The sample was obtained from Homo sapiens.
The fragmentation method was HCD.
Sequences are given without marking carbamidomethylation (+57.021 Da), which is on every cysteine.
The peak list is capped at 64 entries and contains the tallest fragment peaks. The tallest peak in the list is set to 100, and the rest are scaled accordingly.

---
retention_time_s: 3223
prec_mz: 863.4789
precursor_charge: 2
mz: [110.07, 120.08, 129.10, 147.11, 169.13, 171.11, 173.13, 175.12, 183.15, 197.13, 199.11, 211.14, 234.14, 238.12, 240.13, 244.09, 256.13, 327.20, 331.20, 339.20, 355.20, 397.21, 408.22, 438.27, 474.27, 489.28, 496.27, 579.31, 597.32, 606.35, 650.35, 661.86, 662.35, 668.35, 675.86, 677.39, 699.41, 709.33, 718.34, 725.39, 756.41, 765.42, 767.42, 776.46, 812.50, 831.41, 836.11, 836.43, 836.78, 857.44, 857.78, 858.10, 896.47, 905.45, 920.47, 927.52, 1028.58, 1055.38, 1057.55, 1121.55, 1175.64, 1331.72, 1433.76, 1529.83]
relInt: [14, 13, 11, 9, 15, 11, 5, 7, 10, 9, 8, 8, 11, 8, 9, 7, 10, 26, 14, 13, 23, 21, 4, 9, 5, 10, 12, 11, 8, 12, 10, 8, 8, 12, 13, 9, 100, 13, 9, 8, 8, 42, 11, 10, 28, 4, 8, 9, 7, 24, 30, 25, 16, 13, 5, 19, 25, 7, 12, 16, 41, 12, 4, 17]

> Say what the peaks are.
175.12 y1+, 489.28 y4+, 699.41 y6+, 812.50 y7+, 927.52 y8+, 1028.58 y9+, 1175.64 y10+, 1331.72 y12+, 1529.83 y14+, 765.42 y14++, 197.13 b2+, 579.31 y10-H2O++, 756.41 y14-H2O++, 169.13 a2+, 171.11 PT-CO internal, 183.15 IP-CO internal, 199.11 PT internal, 211.14 IP internal, 238.12 PTG-H2O internal, 256.13 PTG internal, 355.20 VPTG internal, 120.08 F immonium

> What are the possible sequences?
PVPTGVFTDIPISNIR [99%]

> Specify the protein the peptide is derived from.
Dihydrolipoyllysine-residue acetyltransferase component of pyruvate dehydrogenase complex, mitochondrial (DLAT, P10515), residues 414 to 429.